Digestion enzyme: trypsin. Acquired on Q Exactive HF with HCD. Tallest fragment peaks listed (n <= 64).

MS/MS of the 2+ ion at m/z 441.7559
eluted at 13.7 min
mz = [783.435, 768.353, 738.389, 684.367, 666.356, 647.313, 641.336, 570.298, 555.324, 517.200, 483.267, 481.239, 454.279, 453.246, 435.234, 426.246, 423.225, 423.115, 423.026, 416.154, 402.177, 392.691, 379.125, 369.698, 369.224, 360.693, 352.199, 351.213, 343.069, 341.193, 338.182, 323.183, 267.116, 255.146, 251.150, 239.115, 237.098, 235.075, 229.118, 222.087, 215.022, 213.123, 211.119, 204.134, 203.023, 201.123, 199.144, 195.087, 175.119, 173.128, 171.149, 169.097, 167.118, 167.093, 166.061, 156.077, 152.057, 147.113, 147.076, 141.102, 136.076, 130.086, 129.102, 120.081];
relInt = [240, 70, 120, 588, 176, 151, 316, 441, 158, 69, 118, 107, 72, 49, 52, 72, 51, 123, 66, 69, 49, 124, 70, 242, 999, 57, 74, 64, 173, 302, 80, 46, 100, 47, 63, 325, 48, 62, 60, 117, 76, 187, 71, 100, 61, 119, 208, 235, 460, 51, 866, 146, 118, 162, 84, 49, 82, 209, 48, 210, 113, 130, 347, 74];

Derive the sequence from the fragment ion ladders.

Precursor m/z = 441.7559, charge = 2+, neutral mass = 881.497 Da.

Take water plus a proton (19.018) as the start and read the y series from the C-terminus:
y1 147.113: +128.095 = K
y2 204.134: +57.021 = G
y3 341.193: +137.059 = H
y4 454.279: +113.086 = L/I
y5 555.324: +101.045 = T
y6 684.367: +129.043 = E
y7 783.435: +99.068 = V
Whole peptide (MH+) minus the last y ion: 99.07 = V

The peptide comes out as VVETLHGK, calculated mass 881.497 Da. The mass differences alone cannot distinguish L from I.

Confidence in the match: firm
Marked peaks: 171.149 a2; 684.367 y6; 129.102 y1-H2O; 341.193 y3; 783.435 y7; 147.113 y1; 199.144 b2; 666.356 y6-H2O; 555.324 y5; 130.086 y1-NH3; 481.239 internal ETLH; 204.134 y2; 352.199 internal TLH; 454.279 y4; 323.183 y3-H2O